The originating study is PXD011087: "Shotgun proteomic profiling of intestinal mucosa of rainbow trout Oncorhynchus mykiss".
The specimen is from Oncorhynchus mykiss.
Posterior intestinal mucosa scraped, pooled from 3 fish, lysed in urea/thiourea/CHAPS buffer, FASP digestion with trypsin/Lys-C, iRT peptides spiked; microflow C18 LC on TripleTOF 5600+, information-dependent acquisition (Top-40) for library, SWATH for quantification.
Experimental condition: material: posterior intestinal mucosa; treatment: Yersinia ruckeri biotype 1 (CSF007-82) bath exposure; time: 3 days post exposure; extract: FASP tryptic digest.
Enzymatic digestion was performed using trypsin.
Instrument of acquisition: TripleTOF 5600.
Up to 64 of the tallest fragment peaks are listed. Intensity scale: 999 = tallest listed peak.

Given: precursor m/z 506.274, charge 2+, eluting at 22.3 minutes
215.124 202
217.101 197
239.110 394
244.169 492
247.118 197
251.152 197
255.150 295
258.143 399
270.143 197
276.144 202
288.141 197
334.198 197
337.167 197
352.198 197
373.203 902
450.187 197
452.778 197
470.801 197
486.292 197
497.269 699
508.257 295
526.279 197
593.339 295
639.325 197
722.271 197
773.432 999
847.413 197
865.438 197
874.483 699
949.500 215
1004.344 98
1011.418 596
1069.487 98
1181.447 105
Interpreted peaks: b2 (239.110); y2-18 (258.143); b3 (352.198); y3 (373.203); y4 (486.292); precursor-18^2 (497.269); b5-18 (508.257); y7 (773.432); b8-18 (847.413); b8 (865.438); y8 (874.483)
Best hit: HTISSLPEK
Conf.: 0.99
Calculated monoisotopic mass: 1010.5397 Da
Explained intensity: 50%
Cleavages seen: 6 of 8
Measured neutral mass: 1010.533 Da